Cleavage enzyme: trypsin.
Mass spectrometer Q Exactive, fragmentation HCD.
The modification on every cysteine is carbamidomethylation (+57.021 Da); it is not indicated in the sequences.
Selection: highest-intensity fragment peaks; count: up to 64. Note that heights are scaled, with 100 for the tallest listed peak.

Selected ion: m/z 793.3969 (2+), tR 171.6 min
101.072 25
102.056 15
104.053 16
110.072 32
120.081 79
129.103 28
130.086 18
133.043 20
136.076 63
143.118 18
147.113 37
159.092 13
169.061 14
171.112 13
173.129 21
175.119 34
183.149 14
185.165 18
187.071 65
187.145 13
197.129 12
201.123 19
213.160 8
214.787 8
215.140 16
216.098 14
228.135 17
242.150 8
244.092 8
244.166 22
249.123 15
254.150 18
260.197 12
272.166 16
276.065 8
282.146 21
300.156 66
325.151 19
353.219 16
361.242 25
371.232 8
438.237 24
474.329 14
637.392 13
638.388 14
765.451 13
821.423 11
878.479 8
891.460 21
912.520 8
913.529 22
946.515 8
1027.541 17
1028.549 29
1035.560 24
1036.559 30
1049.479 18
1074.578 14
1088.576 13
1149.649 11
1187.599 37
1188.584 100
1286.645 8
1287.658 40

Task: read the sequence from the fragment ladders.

Precursor neutral mass is 1584.779 Da (m/z 793.3969, charge state 2+).

y series, reading in from the C-terminus, initial value water plus a proton (19.018):
y1 147.113: +128.095 = K
y2 260.197: +113.084 = L/I
y3 361.242: +101.045 = T
y4 474.329: +113.087 = L/I
y5 637.392: +163.063 = Y
y6 765.451: +128.059 = Q
y7 912.520: +147.069 = F
y8 1027.541: +115.021 = D
y10 1286.645: +259.104 = a gap, perhaps C(+57.02) + V, or M + Q
The gap from the last y ion to the whole peptide (MH+) is 299.14, which corresponds to a gap (residues unknown)

b series (read from the N-terminus; start 1.007, a proton):
b 187.071: +186.064 = a gap, perhaps W, or A + D, or E + G
b 300.156: +113.085 = L/I

Combined: [186.064]L[259.104]DFQYLTLK. These steps give only the mass of each gap. L = Leu or Ile.

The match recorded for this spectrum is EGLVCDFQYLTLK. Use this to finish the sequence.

The gap of 186.064 is EG, calculated 186.064.
The gap of 259.104 is VC[Carbamidomethyl], calculated 259.099.
Peptide mass: 1584.786 Da (calculated).

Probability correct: 0.99
Ion assignments:
Imm-F 120.081
b3 300.156
b2 187.071
Imm-Y 136.076
y1 147.113
y1-H2O 129.103
Imm-Q 101.072
y3 361.242
b3-H2O 282.146
Imm-C(cam) 133.043
y1-NH3 130.086
y8 1027.541
a1 102.056
b2-H2O 169.061
y4 474.329
y6 765.451
y5 637.392
y2 260.197
y10 1286.645
y7 912.520